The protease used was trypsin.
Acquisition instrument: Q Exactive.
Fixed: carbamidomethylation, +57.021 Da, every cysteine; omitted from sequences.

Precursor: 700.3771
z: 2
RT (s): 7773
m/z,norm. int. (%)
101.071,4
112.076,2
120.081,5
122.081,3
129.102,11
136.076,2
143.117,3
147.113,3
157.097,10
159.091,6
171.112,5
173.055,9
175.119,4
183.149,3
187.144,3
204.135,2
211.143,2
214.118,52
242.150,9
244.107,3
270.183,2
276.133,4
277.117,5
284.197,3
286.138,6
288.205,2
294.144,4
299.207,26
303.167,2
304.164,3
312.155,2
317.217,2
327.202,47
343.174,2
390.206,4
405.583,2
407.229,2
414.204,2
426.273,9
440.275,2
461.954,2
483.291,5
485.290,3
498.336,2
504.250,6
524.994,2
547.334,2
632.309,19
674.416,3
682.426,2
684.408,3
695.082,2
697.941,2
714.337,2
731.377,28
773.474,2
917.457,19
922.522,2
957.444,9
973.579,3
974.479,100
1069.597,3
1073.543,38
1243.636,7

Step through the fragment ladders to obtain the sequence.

With m/z 700.3771 and charge 2+, the precursor has a neutral mass of 1398.740 Da.

y series read C-terminus first; origin at water plus a proton (19.018):
y1 175.119: +156.101 = R
y3 390.206: +215.087 = a gap that fits N + T, or Q + S (order open)
y4 504.250: +114.044 = N
y5 632.309: +128.059 = Q
y6 731.377: +99.068 = V
y7 917.457: +186.080 = W
y8 974.479: +57.022 = G
y9 1073.543: +99.064 = V
y11 1243.636: +170.093 = a gap that fits A + V, or G + L/I (order open)
From the last y ion up to MH+: 156.11 = perhaps R

For the b series, read from the N-terminus and start from a proton (1.007):
b ion 157.097: +156.090 = a gap that fits R, or G + V (order open)
b ion 214.118: +57.021 = G
b ion 327.202: +113.084 = L/I
b ion 426.273: +99.071 = V
b ion 483.291: +57.018 = G

Partial sequence: <gap 156.090>GLVGWVQN<gap 215.087>R. L stands for leucine or isoleucine, which have the same mass.

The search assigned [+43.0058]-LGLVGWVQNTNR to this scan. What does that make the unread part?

[+43.0058]-L weighs 156.090, for the gap of 156.090.
TN weighs 215.091, for the gap of 215.087.
Total: 1398.737 Da calculated, 1398.740 Da from the precursor.

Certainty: probable, 90%
Peak identities: 974.48 y8, 214.12 b2, 327.20 b3, 1073.54 y9, 731.38 y6, 299.21 a3, 917.46 y7, 632.31 y5, 129.10 a1, 157.10 b1, 957.44 y8-17, 426.27 b4, 1243.64 y11, 159.09 immonium W, 504.25 y4, 483.29 b5, 171.11 internal-GL, 175.12 y1, 101.07 immonium Q, 390.21 y3, 143.12 internal-GL-28, 244.11 internal-GW, 343.17 internal-VGW